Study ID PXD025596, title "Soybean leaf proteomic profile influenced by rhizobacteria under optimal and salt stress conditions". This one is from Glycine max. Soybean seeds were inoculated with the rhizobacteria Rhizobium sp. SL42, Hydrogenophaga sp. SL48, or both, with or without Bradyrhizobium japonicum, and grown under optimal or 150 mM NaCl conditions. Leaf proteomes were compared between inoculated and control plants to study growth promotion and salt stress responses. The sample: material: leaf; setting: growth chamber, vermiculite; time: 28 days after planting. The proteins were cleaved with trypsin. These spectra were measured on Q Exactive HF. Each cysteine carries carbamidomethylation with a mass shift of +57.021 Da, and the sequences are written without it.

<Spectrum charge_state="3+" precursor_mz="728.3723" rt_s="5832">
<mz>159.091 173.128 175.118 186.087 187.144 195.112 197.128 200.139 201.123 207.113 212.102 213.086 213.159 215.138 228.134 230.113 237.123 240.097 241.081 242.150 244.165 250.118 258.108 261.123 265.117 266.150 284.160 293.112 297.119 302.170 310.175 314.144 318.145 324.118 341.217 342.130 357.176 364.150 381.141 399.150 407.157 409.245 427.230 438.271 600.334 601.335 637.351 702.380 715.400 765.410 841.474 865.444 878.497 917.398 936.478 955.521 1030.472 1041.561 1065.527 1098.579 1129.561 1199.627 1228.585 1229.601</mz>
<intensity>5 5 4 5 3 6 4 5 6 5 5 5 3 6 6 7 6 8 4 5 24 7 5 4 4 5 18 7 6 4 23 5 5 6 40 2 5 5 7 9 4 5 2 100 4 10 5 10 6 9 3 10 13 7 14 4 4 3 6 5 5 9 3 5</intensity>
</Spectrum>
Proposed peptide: LSTLGQQINYEAYTYPPPK
Conf.: 99%
Modified residues: none | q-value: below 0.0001 | Measured neutral mass: 2182.095 Da | Order not fixed by the main ion series: L1-S2, L4-Q6, Q7-I8, P18-K19
Identified fragments: y2 +PK (244.165) | y3 +P (341.217) | y4 +P (438.271) | y5 +Y (601.335) | y6 +T (702.380) | y7 +Y (865.444) | y8 +A (936.478) | y9 +E (1065.527) | y10 +Y (1228.585) | b2 +LS (201.123) | b3 +T (302.170) | b6 +LGQ (600.334) | b8 +QI (841.474) | b9 +N (955.521) | b3-H2O (284.160) | a2 (173.128) | int(GQ) (186.087) | int(TL-CO) (187.144) | int(PP) (195.112) | int(TL-H2O) (197.128) | int(IN-CO) (200.139) | int(TL) (215.138) | int(IN) (228.134) | int(YT-CO) (237.123) | int(QI) (242.150) | int(YP) (261.123) | int(YT) (265.117) | int(YE) (293.112) | int(GQQ) (314.144) | int(YEA) (364.150) | int(NYE) (407.157) | int(LGQQ) (427.230)
Looks chimeric with: QETGYLQDLVYK (2+), giving b2 (258.108) | y2 (310.175) | y3 (409.245) | y5 (637.351) | y6 (765.410) | y7 (878.497) | y8 (1041.561) | y9 (1098.579) | y10 (1199.627)